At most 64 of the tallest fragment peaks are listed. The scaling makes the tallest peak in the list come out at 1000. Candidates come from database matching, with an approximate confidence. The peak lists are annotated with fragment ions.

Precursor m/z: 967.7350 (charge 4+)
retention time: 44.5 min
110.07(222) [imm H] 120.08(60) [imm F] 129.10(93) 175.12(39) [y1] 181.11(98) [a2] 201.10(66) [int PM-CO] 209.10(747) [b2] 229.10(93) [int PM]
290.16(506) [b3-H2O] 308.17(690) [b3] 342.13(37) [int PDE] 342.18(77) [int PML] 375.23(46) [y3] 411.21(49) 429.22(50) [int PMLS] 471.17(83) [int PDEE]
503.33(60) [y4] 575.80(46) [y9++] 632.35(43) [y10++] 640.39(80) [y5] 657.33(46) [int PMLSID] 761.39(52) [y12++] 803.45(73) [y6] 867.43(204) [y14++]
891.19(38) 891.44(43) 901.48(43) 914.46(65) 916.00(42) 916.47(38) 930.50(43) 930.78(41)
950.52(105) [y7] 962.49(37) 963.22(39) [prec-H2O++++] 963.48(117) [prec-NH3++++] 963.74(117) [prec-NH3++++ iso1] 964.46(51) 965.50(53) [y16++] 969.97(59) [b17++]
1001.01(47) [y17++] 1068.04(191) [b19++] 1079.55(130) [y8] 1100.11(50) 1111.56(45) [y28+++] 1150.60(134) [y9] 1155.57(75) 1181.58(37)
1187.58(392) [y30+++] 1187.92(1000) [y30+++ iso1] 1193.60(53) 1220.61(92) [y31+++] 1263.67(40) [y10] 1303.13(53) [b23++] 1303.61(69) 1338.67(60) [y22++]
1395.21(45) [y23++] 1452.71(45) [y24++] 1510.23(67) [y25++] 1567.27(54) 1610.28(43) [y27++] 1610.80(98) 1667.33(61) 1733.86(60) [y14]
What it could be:
1) HAVPMLSIDDIFEQRDAPVPDEELAEFYHKLSR | 99%
Mods: none
Monoisotopic mass: 3866.8938 Da
Precursor error: +4.4 ppm
Matched intensity: 85%
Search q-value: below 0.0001
From protein: DNA ligase (ligA, B2UL69)
Protein positions: 116-148
Taxon: Akkermansia muciniphila
Order not shown by the fragments: H1-A2, P4-M5, S7-I8, F12-D16, P18-V19, P20-D21, L31-S32

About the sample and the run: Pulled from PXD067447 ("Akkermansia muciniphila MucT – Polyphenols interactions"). Biological source: Akkermansia muciniphila ATCC BAA-835. Recorded for this sample: strain: MucT (ATCC BAA-835); material: cells; medium: basal medium; treatment: vehicle control; time: 21 h. Proteins were subjected to digestion with trypsin. Instrument used: Orbitrap Exploris 480. Fragmentation used: HCD.